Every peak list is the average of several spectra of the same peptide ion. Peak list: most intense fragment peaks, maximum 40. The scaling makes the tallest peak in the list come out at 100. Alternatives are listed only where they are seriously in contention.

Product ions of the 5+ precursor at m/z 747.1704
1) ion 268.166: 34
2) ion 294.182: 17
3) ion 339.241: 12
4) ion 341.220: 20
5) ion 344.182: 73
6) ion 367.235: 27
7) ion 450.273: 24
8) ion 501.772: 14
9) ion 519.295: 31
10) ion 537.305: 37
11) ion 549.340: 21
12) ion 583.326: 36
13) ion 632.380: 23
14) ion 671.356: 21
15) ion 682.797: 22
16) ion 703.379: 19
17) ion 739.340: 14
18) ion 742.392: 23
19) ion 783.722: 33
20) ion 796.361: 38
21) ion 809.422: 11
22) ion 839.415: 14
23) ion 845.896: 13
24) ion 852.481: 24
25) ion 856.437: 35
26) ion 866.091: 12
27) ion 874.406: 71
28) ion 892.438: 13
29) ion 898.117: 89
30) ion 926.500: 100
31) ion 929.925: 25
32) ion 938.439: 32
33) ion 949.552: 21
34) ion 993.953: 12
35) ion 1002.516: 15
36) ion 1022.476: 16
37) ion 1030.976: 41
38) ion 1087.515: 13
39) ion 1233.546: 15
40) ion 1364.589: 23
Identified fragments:
- y13++, 796.361
- y14++, 845.896
- y15++, 874.406
- y16++, 938.439
- y18++, 1030.976
- y25+++, 898.117
- b3+, 341.220
- b7+, 671.356
- b8+, 742.392
- b9+, 856.437
- y16-NH3++, 929.925
- y17-NH3++, 993.953
- b9-NH3+, 839.415
- int. PPV, 294.182
- int. PPVGPA, 519.295
Assignment: LQVAAGMANPSPPVGPALGQQGVN[Deamidated]IM[Oxidation]EFC[Carbamidomethyl]KAFN[Deamidated]AKT (0.90)
Chemical formula: C163H259N43O51S3
Calculated mass: 3730.8157 Da
Intensity explained: 42%
Protein match: Large ribosomal subunit protein uL11 (rplK, P0A7J7)
Protein positions: 11-46
Taxon: Escherichia coli
Order not shown by the fragments: L1-V3, A4-M7, P10-S11, P12-L18, G19-Q20, N24-T36

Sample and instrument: The sample was sourced from Escherichia coli. Precursor fragmentation: HCD.